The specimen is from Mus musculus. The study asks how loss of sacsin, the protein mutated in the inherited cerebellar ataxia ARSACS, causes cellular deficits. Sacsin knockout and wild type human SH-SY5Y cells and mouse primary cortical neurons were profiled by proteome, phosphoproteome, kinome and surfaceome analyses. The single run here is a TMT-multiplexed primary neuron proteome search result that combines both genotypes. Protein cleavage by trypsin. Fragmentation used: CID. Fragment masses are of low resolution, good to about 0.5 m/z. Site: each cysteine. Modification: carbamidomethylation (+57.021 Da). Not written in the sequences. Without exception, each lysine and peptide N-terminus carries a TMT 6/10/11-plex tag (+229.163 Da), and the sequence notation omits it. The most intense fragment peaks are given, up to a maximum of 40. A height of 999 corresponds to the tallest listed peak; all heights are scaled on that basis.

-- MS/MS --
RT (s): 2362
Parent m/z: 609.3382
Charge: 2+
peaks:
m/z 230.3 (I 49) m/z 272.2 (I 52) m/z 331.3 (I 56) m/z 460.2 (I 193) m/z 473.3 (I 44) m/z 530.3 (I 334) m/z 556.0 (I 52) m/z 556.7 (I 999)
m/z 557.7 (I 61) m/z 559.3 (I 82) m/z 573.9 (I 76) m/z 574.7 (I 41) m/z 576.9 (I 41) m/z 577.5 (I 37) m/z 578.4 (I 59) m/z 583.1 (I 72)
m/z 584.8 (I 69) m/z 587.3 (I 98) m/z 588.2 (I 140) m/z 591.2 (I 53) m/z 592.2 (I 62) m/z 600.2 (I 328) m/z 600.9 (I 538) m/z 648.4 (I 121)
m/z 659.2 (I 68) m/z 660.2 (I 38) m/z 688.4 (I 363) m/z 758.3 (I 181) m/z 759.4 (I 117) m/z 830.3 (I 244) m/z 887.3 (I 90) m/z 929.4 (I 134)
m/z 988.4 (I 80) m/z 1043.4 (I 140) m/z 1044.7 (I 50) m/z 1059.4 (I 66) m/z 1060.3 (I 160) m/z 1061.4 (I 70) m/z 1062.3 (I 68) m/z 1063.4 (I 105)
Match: TEVEAAVNR
Confidence: 99%
PTMs: only the fixed ones
Molecular formula: C48[13C]4H89N14[15N]O18
Theoretical neutral mass: 1216.6615 Da
Precursor error: +0.3 ppm
Precursor neutral mass: 1216.662 Da
Cleavage: one end was not made by the enzyme
Residues the ladder does not order: none
Fragment ions: 230.3 is y4++; 331.3 is b1; 460.2 is b2; 530.3 is y5; 559.3 is b3; 600.2 is parent-H2O++; 659.2 is y6; 660.2 is y6 isotope; 688.4 is b4; 758.3 is y7; 830.3 is b6; 887.3 is y8; 929.4 is b7; 1043.4 is b8